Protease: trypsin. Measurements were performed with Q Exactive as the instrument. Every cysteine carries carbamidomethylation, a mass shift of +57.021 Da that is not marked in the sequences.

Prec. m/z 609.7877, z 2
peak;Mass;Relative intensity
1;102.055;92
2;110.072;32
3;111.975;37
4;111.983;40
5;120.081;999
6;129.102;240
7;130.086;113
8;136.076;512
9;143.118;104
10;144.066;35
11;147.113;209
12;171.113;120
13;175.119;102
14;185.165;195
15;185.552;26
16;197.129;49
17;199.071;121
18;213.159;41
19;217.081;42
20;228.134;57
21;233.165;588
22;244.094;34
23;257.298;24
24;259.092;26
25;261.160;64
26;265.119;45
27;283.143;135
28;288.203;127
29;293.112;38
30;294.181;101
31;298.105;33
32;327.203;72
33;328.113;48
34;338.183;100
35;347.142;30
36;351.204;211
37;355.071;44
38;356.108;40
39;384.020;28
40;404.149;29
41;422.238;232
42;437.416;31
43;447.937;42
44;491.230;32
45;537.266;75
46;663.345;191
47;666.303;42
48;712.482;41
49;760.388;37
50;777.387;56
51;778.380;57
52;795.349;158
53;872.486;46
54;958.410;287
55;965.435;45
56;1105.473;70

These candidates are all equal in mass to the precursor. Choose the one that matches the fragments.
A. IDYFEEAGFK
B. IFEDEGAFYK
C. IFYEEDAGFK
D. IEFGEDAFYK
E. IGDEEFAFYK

C
Matched b and y fragment ions: 5 for A, 4 for B, 10 for C, 2 for D and 4 for E.

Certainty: 99%
Assigned peaks: 102.055 -> immonium E, 120.081 -> immonium F, 129.102 -> y1-H2O+, 130.086 -> y1-NH3+, 136.076 -> immonium Y, 147.113 -> y1+, 233.165 -> a2+, 244.094 -> internal DAG, 259.092 -> internal EE, 261.160 -> b2+, 265.119 -> internal YE-CO, 293.112 -> internal YE, 294.181 -> y2+, 351.204 -> y3+, 422.238 -> y4+, 537.266 -> y5+, 666.303 -> y6+, 795.349 -> y7+, 958.410 -> y8+, 1105.473 -> y9+